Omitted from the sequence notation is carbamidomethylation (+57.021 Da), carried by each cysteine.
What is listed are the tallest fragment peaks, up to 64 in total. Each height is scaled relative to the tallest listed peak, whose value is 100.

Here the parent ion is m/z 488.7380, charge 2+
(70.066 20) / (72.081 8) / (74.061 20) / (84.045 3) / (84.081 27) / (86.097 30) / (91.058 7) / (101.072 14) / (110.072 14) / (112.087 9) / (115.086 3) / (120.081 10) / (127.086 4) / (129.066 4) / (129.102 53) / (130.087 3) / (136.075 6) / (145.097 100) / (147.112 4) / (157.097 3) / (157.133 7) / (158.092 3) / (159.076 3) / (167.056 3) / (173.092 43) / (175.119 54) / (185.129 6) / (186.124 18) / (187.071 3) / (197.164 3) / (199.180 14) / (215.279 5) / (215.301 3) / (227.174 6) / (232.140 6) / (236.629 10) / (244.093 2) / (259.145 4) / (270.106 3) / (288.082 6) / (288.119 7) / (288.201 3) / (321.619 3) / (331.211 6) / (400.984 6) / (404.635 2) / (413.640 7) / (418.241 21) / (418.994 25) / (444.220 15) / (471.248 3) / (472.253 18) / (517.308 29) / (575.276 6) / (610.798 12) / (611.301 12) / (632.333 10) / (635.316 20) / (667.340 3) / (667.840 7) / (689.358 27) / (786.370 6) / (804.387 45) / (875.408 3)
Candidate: TADGDVSVGR
Confidence: 99%
Modifications: none; Error: -0.7 ppm; Explained intensity: 56%; Cleavages seen: 8 of 9; Protein match: DUF4097 domain-containing protein (FRAAL3217, Q0RKU4); Precursor neutral mass: 975.461 Da; Order not shown by the fragments: T1-A2
Peaks accounted for: 72.081 [immonium V] | 74.061 [a1] | 112.087 [immonium R-NH3] | 129.102 [internal VG-CO] | 145.097 [a2] | 157.097 [internal VG] | 158.092 [y1-NH3] | 159.076 [internal AD-CO] | 173.092 [b2] | 175.119 [y1] | 187.071 [internal AD] | 232.140 [y2] | 244.093 [internal ADG] | 270.106 [b3-H2O] | 288.082 [internal DGD] | 288.119 [b3] | 331.211 [y3] | 418.241 [y4] | 517.308 [y5] | 632.333 [y6] | 689.358 [y7] | 786.370 [y8-H2O] | 804.387 [y8]

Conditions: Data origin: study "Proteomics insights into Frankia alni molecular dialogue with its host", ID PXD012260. The sample derives from Frankia alni ACN14a. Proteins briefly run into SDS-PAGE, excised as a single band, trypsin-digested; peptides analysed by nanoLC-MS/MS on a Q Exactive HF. The sample: strain: ACN14a. The peptides result from digestion with trypsin.